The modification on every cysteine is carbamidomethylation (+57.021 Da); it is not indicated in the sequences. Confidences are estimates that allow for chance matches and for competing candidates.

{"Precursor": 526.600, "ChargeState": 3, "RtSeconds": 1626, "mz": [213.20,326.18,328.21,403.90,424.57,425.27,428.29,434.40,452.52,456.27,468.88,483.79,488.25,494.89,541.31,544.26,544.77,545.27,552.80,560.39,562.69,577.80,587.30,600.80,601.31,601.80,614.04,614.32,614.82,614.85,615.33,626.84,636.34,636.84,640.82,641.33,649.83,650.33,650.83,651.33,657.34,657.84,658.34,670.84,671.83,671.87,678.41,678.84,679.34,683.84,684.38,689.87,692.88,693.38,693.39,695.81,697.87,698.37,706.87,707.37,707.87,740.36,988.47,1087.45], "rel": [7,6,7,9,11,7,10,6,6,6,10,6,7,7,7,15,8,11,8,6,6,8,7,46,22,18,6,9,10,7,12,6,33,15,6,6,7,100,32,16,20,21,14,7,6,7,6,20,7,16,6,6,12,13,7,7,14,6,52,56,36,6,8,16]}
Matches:
* VLDCKDKEPDVLF (99%)
Modifications: only the fixed ones; Calculated monoisotopic mass: 1576.7807 Da; Explained intensity: 29%; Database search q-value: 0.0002; Measured neutral mass: 1576.778 Da
Assigned peaks:
ion	m/z
b2	213.20
b3	328.21
y7^2	424.57
b4	488.25
b8^2	494.89
b10^2	600.80
b11^2	650.33
b12-H2O^2	697.87
b12^2	706.87
b8	988.47

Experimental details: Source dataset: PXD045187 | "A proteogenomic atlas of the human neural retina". Source species: Homo sapiens. Sample details: material: neural retina; clinical group: healthy (no visual impairment). The enzyme used for digestion was chymotrypsin. The peptides were measured on timsTOF Pro 2. MS2 resolution: low (0.5 m/z tolerance).